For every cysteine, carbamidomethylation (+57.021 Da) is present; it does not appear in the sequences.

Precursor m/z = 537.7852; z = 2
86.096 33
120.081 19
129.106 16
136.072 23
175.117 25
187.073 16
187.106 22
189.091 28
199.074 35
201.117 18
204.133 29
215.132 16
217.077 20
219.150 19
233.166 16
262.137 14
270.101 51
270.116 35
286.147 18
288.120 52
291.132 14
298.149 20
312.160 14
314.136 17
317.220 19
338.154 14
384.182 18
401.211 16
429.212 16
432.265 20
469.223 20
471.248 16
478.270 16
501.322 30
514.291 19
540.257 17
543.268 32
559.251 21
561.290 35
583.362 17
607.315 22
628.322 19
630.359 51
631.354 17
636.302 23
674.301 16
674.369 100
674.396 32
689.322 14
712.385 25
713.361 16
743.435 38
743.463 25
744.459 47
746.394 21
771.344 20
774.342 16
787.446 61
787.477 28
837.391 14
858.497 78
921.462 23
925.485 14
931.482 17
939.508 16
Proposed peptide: DTALLEDLGK
Conf.: 0.99
Other candidates: nothing close
Theoretical neutral mass: 1073.5605 Da
Precursor error: -4.3 ppm
Matched intensity: 33%
Cleavages seen: 6 of 9
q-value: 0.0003
Source protein: Methyltransferase-like 26 (METTL26, Q96S19)
Species: Homo sapiens
Residues whose order the peaks leave open: D1-T2, E6-D7, G9-K10
Explained peaks:
y6+: 674.369
y8+: 858.497
y7+: 787.446
b3+: 288.120
b2-H2O+: 199.074
y5+: 561.290
Imm-L/I: 86.096
y5-H2O+: 543.268
y2+: 204.133
y2-NH3+: 187.106
y3+: 317.220
b5+: 514.291
b4+: 401.211
LLED internal: 471.248

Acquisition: The biological material was derived from Homo sapiens. Protein cleavage by trypsin. MS used: TripleTOF 5600.